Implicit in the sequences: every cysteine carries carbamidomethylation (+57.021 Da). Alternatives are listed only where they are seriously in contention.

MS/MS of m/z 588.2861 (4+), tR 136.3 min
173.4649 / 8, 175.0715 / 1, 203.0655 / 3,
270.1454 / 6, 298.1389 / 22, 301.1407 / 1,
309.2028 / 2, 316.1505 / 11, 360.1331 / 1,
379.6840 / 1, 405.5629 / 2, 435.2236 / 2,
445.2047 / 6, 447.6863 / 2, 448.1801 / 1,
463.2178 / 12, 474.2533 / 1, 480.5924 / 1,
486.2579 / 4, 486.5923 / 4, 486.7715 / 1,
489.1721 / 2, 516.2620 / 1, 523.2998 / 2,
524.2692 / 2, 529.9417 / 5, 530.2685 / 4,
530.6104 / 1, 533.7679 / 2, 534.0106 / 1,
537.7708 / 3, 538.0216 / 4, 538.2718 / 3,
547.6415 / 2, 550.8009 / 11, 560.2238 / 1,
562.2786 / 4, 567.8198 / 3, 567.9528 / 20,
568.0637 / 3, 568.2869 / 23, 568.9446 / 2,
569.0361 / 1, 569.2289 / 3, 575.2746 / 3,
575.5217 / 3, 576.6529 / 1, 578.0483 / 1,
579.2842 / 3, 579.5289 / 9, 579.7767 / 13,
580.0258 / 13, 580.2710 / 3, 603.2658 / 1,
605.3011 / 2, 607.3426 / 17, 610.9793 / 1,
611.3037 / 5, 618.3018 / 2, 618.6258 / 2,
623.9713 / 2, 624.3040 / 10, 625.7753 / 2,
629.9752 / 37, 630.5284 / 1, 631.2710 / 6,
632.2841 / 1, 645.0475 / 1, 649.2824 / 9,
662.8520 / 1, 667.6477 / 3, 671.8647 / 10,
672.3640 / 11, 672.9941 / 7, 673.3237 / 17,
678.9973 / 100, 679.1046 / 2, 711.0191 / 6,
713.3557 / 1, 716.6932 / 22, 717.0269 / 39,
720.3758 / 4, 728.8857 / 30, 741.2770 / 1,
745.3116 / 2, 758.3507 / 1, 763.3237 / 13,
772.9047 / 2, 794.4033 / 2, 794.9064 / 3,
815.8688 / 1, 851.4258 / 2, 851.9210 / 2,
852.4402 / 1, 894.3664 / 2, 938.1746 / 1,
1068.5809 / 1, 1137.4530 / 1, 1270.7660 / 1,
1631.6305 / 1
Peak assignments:
486.7715  y8++
550.8009  y9++
607.3426  y10++
671.8647  y11++
728.8857  y12++
486.2579  y12+++
794.4033  y13++
529.9417  y13+++
851.4258  y14++
567.9528  y14+++
629.9752  y16+++
678.9973  y17+++
716.6932  y18+++
537.7708  y18++++
203.0655  b2
316.1505  b3
463.2178  b4
649.2824  b6
763.3237  b7
894.3664  b8
1137.4530  b10
662.8520  y11-H2O++
720.3758  y12-NH3++
298.1389  b3-H2O
445.2047  b4-H2O
631.2710  b6-H2O
745.3116  b7-H2O
175.0715  a2
435.2236  a4
360.1331  internal NMN
448.1801  internal FGEN
489.1721  internal ENMN
486.5923  y12+++ isotope
538.0216  y18++++ isotope
538.2718  y18++++ 2nd isotope
568.2869  y14+++ isotope
672.3640  y11++ isotope
717.0269  y18+++ isotope
794.9064  y13++ isotope
851.9210  y14++ isotope
Best match: DSIFGENMNELQTFVANRHK - confident
Elemental formula: C101H156N30O33S
Monoisotopic mass: 2349.1172 Da
Precursor mass error: -0.8 ppm
Share of listed intensity explained: 71%
Bond coverage: 10 of 19
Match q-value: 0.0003
Protein: Glutamate receptor ionotropic, NMDA 2A (Grin2a, P35436)
Observed mass: 2349.115 Da
Stretches of unproven order: D1-S2, G5-E6, T13-K20

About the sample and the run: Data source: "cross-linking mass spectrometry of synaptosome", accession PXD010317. The sample analysed here came from Mus musculus. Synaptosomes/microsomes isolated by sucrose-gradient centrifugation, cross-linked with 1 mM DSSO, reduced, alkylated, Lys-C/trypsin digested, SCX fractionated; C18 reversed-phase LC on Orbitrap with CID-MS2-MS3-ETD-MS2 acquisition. The sample: run type: fraction series; strain: C57BL/6; material: hippocampus; extract: synaptosome fraction; treatment: DSSO cross-linking; fraction: SCX fraction 17. Cleaved with trypsin. Acquired on LTQ Orbitrap Elite with CID.